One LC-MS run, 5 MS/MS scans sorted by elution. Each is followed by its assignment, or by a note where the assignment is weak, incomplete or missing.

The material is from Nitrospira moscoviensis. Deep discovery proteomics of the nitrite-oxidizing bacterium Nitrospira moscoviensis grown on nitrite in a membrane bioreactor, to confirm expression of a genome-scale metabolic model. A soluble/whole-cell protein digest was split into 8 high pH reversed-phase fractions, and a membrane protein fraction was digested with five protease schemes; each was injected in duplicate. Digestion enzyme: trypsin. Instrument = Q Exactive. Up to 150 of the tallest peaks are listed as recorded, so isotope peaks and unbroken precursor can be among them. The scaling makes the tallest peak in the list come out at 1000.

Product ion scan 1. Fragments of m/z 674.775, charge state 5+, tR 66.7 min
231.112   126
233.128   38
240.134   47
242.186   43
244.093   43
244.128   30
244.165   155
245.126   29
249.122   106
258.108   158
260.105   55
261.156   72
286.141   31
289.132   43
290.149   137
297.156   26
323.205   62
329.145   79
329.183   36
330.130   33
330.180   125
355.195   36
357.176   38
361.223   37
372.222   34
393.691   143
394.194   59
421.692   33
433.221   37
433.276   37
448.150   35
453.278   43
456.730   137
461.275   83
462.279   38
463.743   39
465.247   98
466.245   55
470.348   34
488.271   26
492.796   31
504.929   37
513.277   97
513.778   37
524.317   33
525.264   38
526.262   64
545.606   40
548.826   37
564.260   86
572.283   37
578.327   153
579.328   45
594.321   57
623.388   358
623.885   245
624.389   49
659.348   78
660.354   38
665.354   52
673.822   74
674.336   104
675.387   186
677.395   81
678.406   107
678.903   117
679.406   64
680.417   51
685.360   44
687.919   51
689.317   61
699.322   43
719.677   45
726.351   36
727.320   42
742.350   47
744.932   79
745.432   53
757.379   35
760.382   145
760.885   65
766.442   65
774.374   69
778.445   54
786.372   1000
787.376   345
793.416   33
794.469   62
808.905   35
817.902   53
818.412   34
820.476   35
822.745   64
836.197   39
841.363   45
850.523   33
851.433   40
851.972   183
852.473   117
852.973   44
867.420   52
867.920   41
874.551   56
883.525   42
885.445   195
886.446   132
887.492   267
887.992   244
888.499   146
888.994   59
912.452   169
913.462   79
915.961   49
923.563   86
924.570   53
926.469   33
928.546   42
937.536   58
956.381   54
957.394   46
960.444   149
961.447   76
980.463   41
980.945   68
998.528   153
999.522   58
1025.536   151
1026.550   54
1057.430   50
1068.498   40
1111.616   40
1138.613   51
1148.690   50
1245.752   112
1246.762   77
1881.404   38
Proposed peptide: FTVLIKPEPAAAGEAVADVDQPPKPAAALKQPK as its M+2 isotope - fairly high, 90%
Elemental formula: C154H251N39O45 | Calculated monoisotopic mass: 3366.8551 Da
What each peak is: b2-H2O at 231.112, internal-PAA at 240.134, y2 at 244.165, b2 at 249.122, internal-AGE at 258.108, internal-VAD at 286.141, internal-PPK at 323.205, internal-AAGE at 329.145, internal-DVD at 330.130, b3-H2O at 330.180, y3-NH3 at 355.195, internal-GEAV at 357.176, y3 at 372.222, a4 at 433.276, b4 at 461.275, b4 M+1 at 462.279, b10++ at 548.826, y12++ at 623.388, y12++ M+1 at 623.885, y12++ M+2 at 624.389, y13-NH3++ at 678.903, y13-NH3++ M+1 at 679.406, y14++ at 744.932, y14++ M+1 at 745.432, y15++ at 794.469, y16++ at 851.972, y16++ M+1 at 852.473, y16++ M+2 at 852.973, y17++ at 887.492, y17++ M+1 at 887.992, y17++ M+2 at 888.499, y17++ M+3 at 888.994, y9 at 923.563, y9 M+1 at 924.570, b8 at 928.546, y12 at 1245.752, y12 M+1 at 1246.762

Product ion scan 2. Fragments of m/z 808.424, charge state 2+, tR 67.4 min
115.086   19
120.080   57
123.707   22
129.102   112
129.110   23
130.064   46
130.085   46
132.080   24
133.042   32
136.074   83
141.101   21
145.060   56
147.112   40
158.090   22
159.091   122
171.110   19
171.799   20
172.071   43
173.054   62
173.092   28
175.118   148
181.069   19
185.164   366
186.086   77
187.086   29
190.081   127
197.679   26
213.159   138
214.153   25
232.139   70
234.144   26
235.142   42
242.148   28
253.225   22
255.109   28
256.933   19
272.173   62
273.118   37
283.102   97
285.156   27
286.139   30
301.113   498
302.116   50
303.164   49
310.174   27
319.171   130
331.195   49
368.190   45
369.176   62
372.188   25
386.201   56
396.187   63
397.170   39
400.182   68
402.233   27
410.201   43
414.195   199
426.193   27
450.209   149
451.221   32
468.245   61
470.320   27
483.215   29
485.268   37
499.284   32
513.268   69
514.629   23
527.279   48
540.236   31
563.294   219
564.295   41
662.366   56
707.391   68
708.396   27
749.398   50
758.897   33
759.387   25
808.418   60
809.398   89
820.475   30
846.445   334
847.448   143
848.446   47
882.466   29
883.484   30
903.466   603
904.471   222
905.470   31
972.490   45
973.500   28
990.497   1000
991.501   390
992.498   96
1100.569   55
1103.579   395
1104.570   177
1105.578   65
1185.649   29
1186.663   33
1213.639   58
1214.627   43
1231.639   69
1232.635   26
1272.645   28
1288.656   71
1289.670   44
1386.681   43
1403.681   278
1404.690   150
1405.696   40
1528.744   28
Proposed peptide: VLN[Deamidated]GQLSGPSVLMSGR - high, 99%
Elemental formula: C68H118N20O23S | Calculated monoisotopic mass: 1614.8399 Da
What each peak is: internal-SG at 145.060, y1-NH3 at 158.090, internal-N[Deamidated]G at 173.054, y1 at 175.118, a2 at 185.164, internal-GQ at 186.086, b2 at 213.159, internal-QL-CO at 214.153, y2 at 232.139, internal-QL at 242.148, internal-LN[Deamidated]G at 286.139, internal-N[Deamidated]GQ at 301.113, internal-N[Deamidated]GQ M+1 at 302.116, b3-H2O at 310.174, y3 at 319.171, internal-GQLS at 386.201, internal-LN[Deamidated]GQ at 414.195, y4 at 450.209, a5 at 485.268, b5 at 513.268, y5 at 563.294, y5 M+1 at 564.295, y6 at 662.366, y7 at 749.398, y15++ at 758.897, precursor++ at 808.418, y8 at 846.445, y8 M+1 at 847.448, y8 M+2 at 848.446, y9 at 903.466, y9 M+1 at 904.471, y9 M+2 at 905.470, y10-H2O at 972.490, y10-H2O M+1 at 973.500, y10 at 990.497, y10 M+1 at 991.501, y10 M+2 at 992.498, y11 at 1103.579, y12-H2O at 1213.639, y12 at 1231.639, y12 M+1 at 1232.635, y13 at 1288.656, y14 at 1403.681, y14 M+1 at 1404.690, y14 M+2 at 1405.696

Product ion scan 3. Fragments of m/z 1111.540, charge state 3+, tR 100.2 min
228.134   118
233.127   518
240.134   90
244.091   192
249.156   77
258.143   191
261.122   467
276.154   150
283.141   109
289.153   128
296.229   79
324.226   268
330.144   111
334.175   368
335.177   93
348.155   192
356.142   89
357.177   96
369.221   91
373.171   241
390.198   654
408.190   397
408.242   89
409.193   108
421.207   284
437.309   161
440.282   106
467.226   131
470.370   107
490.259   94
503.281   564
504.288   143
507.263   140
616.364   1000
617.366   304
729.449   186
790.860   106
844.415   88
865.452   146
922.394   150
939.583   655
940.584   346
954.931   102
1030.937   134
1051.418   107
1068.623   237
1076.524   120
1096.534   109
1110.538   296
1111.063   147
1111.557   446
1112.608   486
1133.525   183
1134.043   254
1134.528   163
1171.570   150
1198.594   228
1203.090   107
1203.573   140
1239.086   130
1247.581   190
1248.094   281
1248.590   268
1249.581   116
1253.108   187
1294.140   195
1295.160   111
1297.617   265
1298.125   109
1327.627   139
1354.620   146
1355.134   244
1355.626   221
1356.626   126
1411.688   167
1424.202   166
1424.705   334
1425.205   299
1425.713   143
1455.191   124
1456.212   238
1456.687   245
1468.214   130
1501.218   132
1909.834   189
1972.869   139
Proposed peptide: GYISPYFVTNAERM[Oxidation]EC[Carbamidomethyl]SLEEPLILINEK as its M+1 isotope - low, 60% / GYISPYFVTN[Deamidated]AERM[Oxidation]EC[Carbamidomethyl]SLEEPLILINEK - very low, 30%
The extra dalton could be deamidation or an isotope peak.
What each peak is, assuming the first: y2-H2O at 258.143, y2 at 276.154, internal-PLI at 324.226, internal-SPY-H2O at 330.144, b3 at 334.175, b3 M+1 at 335.177, internal-SPY at 348.155, internal-EEP at 356.142, internal-INE at 357.177, y3-NH3 at 373.171, y3 at 390.198, internal-PYF at 408.190, internal-PYF M+1 at 409.193, b4 at 421.207, internal-PLIL at 437.309, y4 at 503.281, y4 M+1 at 504.288, internal-PYFV at 507.263, y5 at 616.364, y5 M+1 at 617.366, y6 at 729.449, y8 at 939.583, y8 M+1 at 940.584, y9 at 1068.623, y20++ at 1203.090, y24++ at 1456.212

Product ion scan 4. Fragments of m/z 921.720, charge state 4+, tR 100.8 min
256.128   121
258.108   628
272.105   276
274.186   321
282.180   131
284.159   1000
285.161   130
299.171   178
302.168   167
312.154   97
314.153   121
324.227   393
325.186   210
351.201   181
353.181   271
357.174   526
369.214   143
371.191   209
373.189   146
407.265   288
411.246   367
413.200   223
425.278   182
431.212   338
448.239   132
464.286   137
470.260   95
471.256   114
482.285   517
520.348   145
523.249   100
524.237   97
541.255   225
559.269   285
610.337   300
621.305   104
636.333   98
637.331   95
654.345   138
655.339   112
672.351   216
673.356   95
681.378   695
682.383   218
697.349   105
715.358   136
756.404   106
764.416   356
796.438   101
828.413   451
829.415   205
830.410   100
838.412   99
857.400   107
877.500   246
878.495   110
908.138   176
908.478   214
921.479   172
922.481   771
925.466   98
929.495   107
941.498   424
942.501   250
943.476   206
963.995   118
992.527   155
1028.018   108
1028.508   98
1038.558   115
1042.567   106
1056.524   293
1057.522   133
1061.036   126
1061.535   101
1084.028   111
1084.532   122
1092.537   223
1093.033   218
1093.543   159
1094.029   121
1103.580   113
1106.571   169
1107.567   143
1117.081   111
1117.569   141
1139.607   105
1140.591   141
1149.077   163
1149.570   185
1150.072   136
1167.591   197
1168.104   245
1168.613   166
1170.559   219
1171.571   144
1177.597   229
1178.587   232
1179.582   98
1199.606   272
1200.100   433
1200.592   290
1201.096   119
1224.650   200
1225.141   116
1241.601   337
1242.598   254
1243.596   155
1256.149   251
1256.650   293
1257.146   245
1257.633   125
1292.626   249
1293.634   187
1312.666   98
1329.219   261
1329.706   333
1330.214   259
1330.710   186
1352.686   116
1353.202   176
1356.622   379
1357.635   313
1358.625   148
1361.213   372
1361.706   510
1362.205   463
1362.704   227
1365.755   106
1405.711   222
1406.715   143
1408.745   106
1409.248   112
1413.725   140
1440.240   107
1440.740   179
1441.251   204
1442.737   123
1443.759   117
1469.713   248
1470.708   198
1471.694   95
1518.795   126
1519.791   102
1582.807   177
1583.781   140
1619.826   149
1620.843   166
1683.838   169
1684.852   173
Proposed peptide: TTVEQIMSAPILTIEENKTLLDANDLM[Oxidation]AQAHVR as its M+2 isotope - high, 99%
Elemental formula: C157H265N43O54S2 | Calculated monoisotopic mass: 3680.8753 Da
What each peak is: internal-SAP at 256.128, internal-EQ at 258.108, y2 at 274.186, internal-API at 282.180, b3-H2O at 284.159, b3-H2O M+1 at 285.161, b3 at 302.168, internal-PIL at 324.227, internal-EQI-H2O at 353.181, internal-VEQ at 357.174, internal-SAPI at 369.214, internal-EQI at 371.191, internal-QIM at 373.189, y3 at 411.246, b4-H2O at 413.200, internal-PILT at 425.278, b4 at 431.212, internal-VEQI at 470.260, y8++ at 471.256, y4 at 482.285, b5-H2O at 541.255, b5 at 559.269, y5 at 610.337, y11++ at 621.305, b6-H2O at 654.345, b6-NH3 at 655.339, b6 at 672.351, b6 M+1 at 673.356, y6 at 681.378, y6 M+1 at 682.383, y7-CH4SO at 764.416, y7 at 828.413, y7 M+1 at 829.415, y8-CH4SO at 877.500, y8 at 941.498, y8 M+1 at 942.501, y9-CH4SO at 992.527, y18++ at 1028.018, y9 at 1056.524, y9 M+1 at 1057.522, y19++ at 1092.537, y19++ M+1 at 1093.033, y19++ M+2 at 1093.543, y10-CH4SO at 1106.571, y10-CH4SO M+1 at 1107.567, y20-CH4SO++ at 1117.081, y20++ at 1149.077, y20++ M+1 at 1149.570, y20++ M+2 at 1150.072, y10 at 1170.559, y10 M+1 at 1171.571, y11-CH4SO at 1177.597, y21++ at 1199.606, y21++ M+1 at 1200.100, y21++ M+2 at 1200.592, y21++ M+3 at 1201.096, y11 at 1241.601, y11 M+1 at 1242.598, y11 M+2 at 1243.596, y22++ at 1256.149, y22++ M+1 at 1256.650, y22++ M+2 at 1257.146, y12-CH4SO at 1292.626, y12-CH4SO M+1 at 1293.634, y23++ at 1312.666, y24-CH4SO++ at 1329.219, y24-NH3++ at 1352.686, y12 at 1356.622, y12 M+1 at 1357.635, y24++ at 1361.213, y24++ M+1 at 1361.706, y24++ M+2 at 1362.205, y24++ M+3 at 1362.704, y13-CH4SO at 1405.711, y13-CH4SO M+1 at 1406.715, y26++ at 1440.240, y26++ M+1 at 1440.740, y26++ M+2 at 1441.251, y13 at 1469.713, y13 M+1 at 1470.708, y14-CH4SO at 1518.795, y14-CH4SO M+1 at 1519.791, y14 at 1582.807, y15 at 1683.838, y15 M+1 at 1684.852

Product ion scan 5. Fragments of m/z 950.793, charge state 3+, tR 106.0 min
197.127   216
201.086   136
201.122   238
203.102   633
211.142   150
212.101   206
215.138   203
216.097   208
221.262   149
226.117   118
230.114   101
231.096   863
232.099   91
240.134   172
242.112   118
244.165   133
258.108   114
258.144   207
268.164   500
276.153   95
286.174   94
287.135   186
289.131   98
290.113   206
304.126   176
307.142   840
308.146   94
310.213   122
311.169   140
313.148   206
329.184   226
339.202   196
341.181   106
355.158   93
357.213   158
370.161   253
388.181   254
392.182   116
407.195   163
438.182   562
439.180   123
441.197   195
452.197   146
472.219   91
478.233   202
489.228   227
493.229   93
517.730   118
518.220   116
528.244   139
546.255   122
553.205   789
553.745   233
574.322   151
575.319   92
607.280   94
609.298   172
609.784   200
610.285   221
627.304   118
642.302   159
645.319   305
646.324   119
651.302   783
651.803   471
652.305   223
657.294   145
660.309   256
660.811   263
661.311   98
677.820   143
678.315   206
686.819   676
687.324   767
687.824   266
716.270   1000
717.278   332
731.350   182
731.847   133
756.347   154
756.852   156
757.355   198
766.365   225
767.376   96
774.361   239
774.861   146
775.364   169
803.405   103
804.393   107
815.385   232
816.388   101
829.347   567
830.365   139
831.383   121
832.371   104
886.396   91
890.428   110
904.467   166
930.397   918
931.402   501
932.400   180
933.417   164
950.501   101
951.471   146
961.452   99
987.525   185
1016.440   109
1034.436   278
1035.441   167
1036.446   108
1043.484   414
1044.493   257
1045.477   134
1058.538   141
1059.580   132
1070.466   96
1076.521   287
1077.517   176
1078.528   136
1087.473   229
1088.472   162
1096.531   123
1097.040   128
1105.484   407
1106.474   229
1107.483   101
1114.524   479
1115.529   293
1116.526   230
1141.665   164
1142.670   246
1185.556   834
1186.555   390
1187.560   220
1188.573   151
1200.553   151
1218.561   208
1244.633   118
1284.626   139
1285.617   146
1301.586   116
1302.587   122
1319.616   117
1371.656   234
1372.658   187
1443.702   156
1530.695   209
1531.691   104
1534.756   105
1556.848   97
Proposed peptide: TTGQTGVEM[Oxidation]EALTAASVAALTIYDMC[Carbamidomethyl]K as its M+2 isotope - fairly high, 90%
Elemental formula: C119H198N30O44S3 | Calculated monoisotopic mass: 2847.3340 Da
What each peak is: b2 at 203.102, internal-AAS-H2O at 212.101, internal-AAS at 230.114, internal-TGV-H2O at 240.134, b3-H2O at 242.112, internal-TGV at 258.144, internal-ALT-H2O at 268.164, internal-ALT at 286.174, internal-TGQ at 287.135, y2-H2O at 289.131, y2-NH3 at 290.113, y2 at 307.142, y2 M+1 at 308.146, internal-ALTA at 357.213, b4 at 388.181, internal-IYD at 392.182, y3 at 438.182, b5 at 489.228, internal-TIYD at 493.229, b6-H2O at 528.244, y4 at 553.205, b7-H2O at 627.304, b7 at 645.319, b7 M+1 at 646.324, y12-NH3++ at 677.820, y5 at 716.270, y5 M+1 at 717.278, b8-H2O at 756.347, b8-H2O M+1 at 757.355, b8 at 774.361, b8 M+1 at 775.364, y6 at 829.347, y7 at 930.397, y7 M+1 at 931.402, y7 M+2 at 932.400, y8 at 1043.484, y8 M+1 at 1044.493, y9 at 1114.524, y9 M+1 at 1115.529, y9 M+2 at 1116.526, y10 at 1185.556, y10 M+1 at 1186.555, y10 M+2 at 1187.560, y11 at 1284.626, y12 at 1371.656, y12 M+1 at 1372.658